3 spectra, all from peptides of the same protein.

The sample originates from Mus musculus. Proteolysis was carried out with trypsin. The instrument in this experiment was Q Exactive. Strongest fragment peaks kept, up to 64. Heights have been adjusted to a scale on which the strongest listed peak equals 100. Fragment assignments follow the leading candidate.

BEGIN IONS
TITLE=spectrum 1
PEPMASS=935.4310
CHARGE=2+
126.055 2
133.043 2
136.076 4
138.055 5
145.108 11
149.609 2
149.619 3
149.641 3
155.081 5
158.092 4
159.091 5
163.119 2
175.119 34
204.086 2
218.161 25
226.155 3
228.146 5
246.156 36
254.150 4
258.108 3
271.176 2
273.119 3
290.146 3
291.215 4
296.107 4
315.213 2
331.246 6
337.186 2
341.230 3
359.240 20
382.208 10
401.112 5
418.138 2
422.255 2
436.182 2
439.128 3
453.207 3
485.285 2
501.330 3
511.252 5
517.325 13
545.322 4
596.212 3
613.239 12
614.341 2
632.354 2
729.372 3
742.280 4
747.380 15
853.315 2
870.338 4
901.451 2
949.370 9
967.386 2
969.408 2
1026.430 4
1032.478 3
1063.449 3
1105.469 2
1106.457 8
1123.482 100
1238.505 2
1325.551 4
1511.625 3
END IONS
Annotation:
- y1 +R, 175.12
- y2 +D, 290.15
- y3 +Y, 453.21
- y4 +C(+57.02), 613.24
- y5 +E, 742.28
- y6 +Q, 870.34
- y7 +V, 969.41
- y8 +G, 1026.43
- y9 +P, 1123.48
- y10 +D, 1238.51
- y11 +S, 1325.55
- y12 +W, 1511.63
- b1 +(+144.10)-T, 246.16
- b2 +L, 359.24
- b3 +W, 545.32
- b4 +S, 632.35
- b5 +D, 747.38
- b7 +PG, 901.45
- y1-NH3, 158.09
- y2-NH3, 273.12
- y3-NH3, 436.18
- y4-NH3, 596.21
- y6-NH3, 853.32
- y9-H2O, 1105.47
- y9-NH3, 1106.46
- b2-H2O, 341.23
- b4-H2O, 614.34
- b5-H2O, 729.37
- a1, 218.16
- a2, 331.25
- a3, 517.33
- PG internal, 155.08
- PGV internal, 254.15
- QE internal, 258.11
- PGVQ internal, 382.21
- QEC(+57.02) internal, 418.14
- C(+57.02)YD internal, 439.13
- PGVQE internal, 511.25
- Imm-C(cam), 133.04
- Imm-Y, 136.08
- Imm-W, 159.09
- whole tag, 145.11
ID: (+144.10)-TLWSDPGVQEC(+57.02)YDR (prob. 99%)

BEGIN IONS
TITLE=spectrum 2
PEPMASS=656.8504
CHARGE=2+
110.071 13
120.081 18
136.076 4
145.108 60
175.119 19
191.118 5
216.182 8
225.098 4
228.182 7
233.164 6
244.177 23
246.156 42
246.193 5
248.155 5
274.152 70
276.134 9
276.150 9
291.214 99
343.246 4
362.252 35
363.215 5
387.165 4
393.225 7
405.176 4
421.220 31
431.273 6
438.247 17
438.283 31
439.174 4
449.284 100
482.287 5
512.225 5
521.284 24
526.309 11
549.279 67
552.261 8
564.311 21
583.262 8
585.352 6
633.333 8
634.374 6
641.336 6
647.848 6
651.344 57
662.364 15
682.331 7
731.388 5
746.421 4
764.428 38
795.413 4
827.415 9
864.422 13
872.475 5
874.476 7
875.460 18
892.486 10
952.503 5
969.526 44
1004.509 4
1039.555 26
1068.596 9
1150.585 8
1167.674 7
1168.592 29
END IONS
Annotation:
- y1 +K(+144.10), 291.21
- y2 +A, 362.25
- y3 +S, 449.28
- y4 +D, 564.31
- y5 +S, 651.34
- y6 +L, 764.43
- y7 +Q, 892.49
- y8 +F, 1039.56
- b1 +(+144.10)-E, 274.15
- b2 +F, 421.22
- b3 +Q, 549.28
- b4 +L, 662.36
- b6 +SD, 864.42
- y3-H2O, 431.27
- y5-H2O, 633.33
- y6-H2O, 746.42
- y7-H2O, 874.48
- y7-NH3, 875.46
- b5-H2O, 731.39
- a1, 246.16
- a2, 393.23
- a3, 521.28
- precursor-H2O 2+, 647.85
- FQ internal, 276.13
- Imm-F, 120.08
- whole tag, 145.11
ID: (+144.10)-EFQLSDSAK(+144.10) (prob. 99%)

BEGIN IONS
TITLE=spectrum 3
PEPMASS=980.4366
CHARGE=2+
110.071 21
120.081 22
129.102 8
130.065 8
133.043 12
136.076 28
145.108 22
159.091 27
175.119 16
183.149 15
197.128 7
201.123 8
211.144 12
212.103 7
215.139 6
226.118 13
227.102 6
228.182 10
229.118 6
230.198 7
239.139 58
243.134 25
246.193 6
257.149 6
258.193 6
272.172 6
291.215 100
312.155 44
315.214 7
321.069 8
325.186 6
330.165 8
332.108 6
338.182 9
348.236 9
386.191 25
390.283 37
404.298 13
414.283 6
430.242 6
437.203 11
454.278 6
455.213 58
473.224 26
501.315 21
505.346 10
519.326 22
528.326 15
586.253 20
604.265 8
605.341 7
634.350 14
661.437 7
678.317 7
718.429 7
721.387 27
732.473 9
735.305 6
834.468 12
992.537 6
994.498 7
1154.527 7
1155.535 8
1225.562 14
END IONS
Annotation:
- y1 +K(+144.10), 291.22
- y2 +V, 390.28
- y3 +E, 519.33
- y4 +D, 634.35
- y5 +S, 721.39
- y6 +L, 834.47
- y7 +C(+57.02), 994.50
- y8 +C(+57.02), 1154.53
- y9 +A, 1225.56
- b2 +(+42.01)-TL, 257.15
- b3 +E, 386.19
- b4 +S, 473.22
- b5 +M, 604.27
- b6 +M, 735.31
- y3-H2O, 501.32
- b2-H2O, 239.14
- b4-H2O, 455.21
- b5-H2O, 586.25
- LS internal, 201.12
- LE-CO internal, 215.14
- EV internal, 229.12
- LE internal, 243.13
- LES-H2O internal, 312.16
- C(+57.02)C(+57.02) internal, 321.07
- LES internal, 330.17
- SDE internal, 332.11
- Imm-C(cam), 133.04
- whole tag, 145.11
- y8 isotope, 1155.54
ID: (+42.01)-TLESMMAC(+57.02)C(+57.02)LSDEVK(+144.10) (prob. 99%)

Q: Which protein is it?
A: Guanine nucleotide-binding protein subunit alpha-11 (Gna11, P21278).

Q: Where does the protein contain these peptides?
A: TLESMMACCLSDEVK (2-16), TLWSDPGVQECYDR (134-147), EFQLSDSAK (150-158).

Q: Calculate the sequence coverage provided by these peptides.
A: The covered part amounts to 38 of 359 residues (11%).